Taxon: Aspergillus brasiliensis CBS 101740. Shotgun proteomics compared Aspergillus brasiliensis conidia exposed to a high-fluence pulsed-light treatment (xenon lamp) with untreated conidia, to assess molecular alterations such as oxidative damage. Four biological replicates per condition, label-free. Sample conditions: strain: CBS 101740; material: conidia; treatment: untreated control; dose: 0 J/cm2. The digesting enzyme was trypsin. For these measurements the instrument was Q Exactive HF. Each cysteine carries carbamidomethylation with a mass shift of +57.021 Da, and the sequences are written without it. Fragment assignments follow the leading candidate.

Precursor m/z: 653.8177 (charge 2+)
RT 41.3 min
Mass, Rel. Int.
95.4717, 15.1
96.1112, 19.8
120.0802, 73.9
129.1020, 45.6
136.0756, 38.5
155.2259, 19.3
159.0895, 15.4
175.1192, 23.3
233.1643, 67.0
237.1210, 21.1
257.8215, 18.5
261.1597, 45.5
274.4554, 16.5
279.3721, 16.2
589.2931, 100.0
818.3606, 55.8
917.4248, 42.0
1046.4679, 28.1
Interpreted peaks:
175.1192  y1 +R
589.2931  y5
818.3606  y8 +GGD
917.4248  y9 +V
1046.4679  y10 +E
261.1597  b2 +LF
233.1643  a2
120.0802  imm(F)
Peptide candidates:
* LFEVGGDPSETR (90%)
Modifications: none
Chemical formula: C56H87N15O21
Calculated monoisotopic mass: 1305.6201 Da
Error: +0.6 ppm
Explained intensity: 66%
Bond coverage: 5 of 11
Taxon: Aspergillus brasiliensis
Precursor neutral mass: 1305.621 Da
Residues whose order the peaks leave open: L1-F2, G5-D7, P8-T11